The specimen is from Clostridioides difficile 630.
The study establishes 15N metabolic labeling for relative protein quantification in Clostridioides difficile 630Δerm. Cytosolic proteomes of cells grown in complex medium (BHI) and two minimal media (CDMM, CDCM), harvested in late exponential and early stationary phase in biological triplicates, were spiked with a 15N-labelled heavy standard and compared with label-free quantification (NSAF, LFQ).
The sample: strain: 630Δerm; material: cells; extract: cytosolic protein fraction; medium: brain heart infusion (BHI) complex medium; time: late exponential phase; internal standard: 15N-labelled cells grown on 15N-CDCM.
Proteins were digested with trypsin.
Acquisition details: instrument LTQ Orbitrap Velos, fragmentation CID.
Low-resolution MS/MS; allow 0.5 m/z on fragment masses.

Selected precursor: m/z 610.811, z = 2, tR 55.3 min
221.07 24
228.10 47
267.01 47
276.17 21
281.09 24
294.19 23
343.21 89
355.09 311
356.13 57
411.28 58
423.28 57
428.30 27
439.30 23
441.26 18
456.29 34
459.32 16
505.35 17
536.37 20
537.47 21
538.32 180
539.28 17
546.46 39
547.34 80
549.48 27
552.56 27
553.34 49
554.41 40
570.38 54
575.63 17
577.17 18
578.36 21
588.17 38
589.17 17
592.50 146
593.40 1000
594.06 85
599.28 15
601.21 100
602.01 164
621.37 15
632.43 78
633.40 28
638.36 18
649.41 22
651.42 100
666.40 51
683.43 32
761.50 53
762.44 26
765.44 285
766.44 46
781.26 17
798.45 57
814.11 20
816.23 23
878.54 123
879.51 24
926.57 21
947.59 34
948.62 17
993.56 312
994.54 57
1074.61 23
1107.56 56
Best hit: LNDLNIDFEK 99%
Elemental formula: C54H85N13O19; Backbone bonds with an ion: 9 of 9; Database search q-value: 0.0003; Species: Clostridioides difficile; Observed mass: 1219.607 Da; Order taken from the database: none
Ion assignments: 228.10: b2, 276.17: y2, 343.21: b3, 423.28: y3, 428.30: a4, 439.30: b4-NH3, 456.29: b4, 538.32: y4, 539.28: y4 isotope, 553.34: b5-NH3, 570.38: b5, 602.01: p-H2O++, 651.42: y5, 666.40: b6-NH3, 683.43: b6, 765.44: y6, 766.44: y6 isotope, 798.45: b7, 878.54: y7, 879.51: y7 isotope, 993.56: y8, 994.54: y8 isotope, 1074.61: b9, 1107.56: y9